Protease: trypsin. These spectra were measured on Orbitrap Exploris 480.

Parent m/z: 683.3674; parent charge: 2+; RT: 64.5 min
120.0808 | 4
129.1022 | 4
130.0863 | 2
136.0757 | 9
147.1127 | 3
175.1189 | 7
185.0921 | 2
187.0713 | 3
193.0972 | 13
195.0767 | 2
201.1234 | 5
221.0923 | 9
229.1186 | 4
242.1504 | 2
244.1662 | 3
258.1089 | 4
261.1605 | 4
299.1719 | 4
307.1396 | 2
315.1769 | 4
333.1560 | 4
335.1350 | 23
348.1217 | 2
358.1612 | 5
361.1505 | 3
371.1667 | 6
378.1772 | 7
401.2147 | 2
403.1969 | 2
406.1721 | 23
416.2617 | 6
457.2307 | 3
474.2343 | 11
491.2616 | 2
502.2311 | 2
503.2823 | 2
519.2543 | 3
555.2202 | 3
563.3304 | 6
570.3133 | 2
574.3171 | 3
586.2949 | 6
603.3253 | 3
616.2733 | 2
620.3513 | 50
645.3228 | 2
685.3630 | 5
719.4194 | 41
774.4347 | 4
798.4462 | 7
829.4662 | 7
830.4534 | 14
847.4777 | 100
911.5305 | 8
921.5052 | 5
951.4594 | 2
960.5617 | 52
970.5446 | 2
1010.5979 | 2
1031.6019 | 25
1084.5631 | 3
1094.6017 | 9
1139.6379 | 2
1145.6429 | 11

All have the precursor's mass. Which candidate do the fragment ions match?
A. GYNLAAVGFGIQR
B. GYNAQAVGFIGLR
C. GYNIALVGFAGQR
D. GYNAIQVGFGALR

Choose D, GYNAIQVGFGALR. Matching the b and y ions to the spectrum gives 9 for A, 7 for B, 7 for C and 13 for D.

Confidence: 0.99
Marked peaks: 120.0808 imm F, 136.0757 imm Y, 175.1189 y1+, 193.0972 a2+, 221.0923 b2+, 242.1504 IQ internal, 299.1719 NAI internal, 307.1396 a3+, 333.1560 GFGA internal, 335.1350 b3+, 378.1772 a4+, 406.1721 b4+, 416.2617 y4+, 491.2616 a5+, 502.2311 b5-NH3+, 519.2543 b5+, 563.3304 y5+, 603.3253 y6-NH3+, 620.3513 y6+, 719.4194 y7+, 830.4534 y8-NH3+, 847.4777 y8+, 960.5617 y9+, 1031.6019 y10+, 1145.6429 y11+